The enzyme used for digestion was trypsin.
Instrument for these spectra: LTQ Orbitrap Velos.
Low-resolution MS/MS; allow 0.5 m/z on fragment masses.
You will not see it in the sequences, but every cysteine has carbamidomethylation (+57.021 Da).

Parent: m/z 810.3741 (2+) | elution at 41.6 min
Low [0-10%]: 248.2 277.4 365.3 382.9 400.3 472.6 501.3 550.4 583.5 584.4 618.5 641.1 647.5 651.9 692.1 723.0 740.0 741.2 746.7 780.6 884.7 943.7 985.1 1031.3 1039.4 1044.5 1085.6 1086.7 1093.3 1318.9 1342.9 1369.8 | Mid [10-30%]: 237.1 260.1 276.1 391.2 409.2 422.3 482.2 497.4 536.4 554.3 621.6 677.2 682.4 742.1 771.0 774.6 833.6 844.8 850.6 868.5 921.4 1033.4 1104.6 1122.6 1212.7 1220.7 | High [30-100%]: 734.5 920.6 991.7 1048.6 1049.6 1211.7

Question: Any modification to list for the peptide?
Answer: No.

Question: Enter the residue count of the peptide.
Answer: Peptide length = 15 residues.

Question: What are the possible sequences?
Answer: YSGTYGASVSEEELK (near certain, 99%)

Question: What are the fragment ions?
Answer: {"391.2": "b4-H2O", "409.2": "b4", "501.3": "y4-NH3", "554.3": "b5-H2O", "647.5": "y5", "682.4": "b7-H2O", "734.5": "y6", "833.6": "y7", "868.5": "b9-H2O", "920.6": "y8", "921.4": "y8 M+1", "991.7": "y9", "1048.6": "y10", "1049.6": "y10 M+1", "1211.7": "y11", "1212.7": "y11 M+1", "1369.8": "y13"}

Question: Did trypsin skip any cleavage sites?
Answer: No site was missed.

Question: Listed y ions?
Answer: y5, y6, y7, y8, y9, y10, y11 and y13.

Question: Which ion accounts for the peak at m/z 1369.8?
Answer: m/z 1369.8 is y13: the last 13 residues (GTYGASVSEEELK), charge 1+.

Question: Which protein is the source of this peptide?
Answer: Coiled-coil-helix-coiled-coil-helix domain containing 3 (CHCHD3, A0AC11ALU9), residues 49 to 63; the same sequence is also encoded elsewhere (other genes: 1).